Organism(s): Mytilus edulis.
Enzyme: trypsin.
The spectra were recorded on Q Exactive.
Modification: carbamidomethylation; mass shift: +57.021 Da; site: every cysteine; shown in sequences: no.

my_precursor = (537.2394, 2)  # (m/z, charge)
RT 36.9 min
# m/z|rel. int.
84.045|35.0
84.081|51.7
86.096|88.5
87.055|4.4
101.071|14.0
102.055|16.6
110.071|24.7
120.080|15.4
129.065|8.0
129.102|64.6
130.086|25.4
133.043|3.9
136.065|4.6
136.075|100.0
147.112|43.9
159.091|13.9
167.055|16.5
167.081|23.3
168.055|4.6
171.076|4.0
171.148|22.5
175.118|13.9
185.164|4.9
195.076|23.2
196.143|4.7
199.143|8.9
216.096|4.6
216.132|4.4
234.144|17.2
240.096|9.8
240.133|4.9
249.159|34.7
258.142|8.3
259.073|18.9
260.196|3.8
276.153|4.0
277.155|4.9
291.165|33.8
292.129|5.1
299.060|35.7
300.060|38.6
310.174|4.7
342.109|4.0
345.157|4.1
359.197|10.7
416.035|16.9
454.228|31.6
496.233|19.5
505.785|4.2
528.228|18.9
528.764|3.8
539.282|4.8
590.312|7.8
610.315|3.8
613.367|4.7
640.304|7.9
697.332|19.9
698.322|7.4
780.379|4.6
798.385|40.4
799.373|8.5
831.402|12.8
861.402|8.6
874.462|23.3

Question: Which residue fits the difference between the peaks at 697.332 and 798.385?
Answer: It works out to 101.053, which fits threonine (T) (residue mass 101.048).

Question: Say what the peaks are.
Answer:
- y1 +K, 147.112
- y2 +S, 234.144
- y3 +G, 291.165
- y4 +Y, 454.228
- y5 +W, 640.304
- y6 +G, 697.332
- y7 +T, 798.385
- y1-H2O, 129.102
- y1-NH3, 130.086
- y2-H2O, 216.132
- y7-H2O, 780.379
- b2-NH3, 259.073
- a1, 101.071
- p-H2O(2+), 528.228
- TGW internal, 345.157
- imm. Q-NH3, 84.045
- imm. K-NH3, 84.081
- imm. Y, 136.075
- imm. W, 159.091

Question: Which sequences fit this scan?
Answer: QM(ox)TGWYGSK 0.99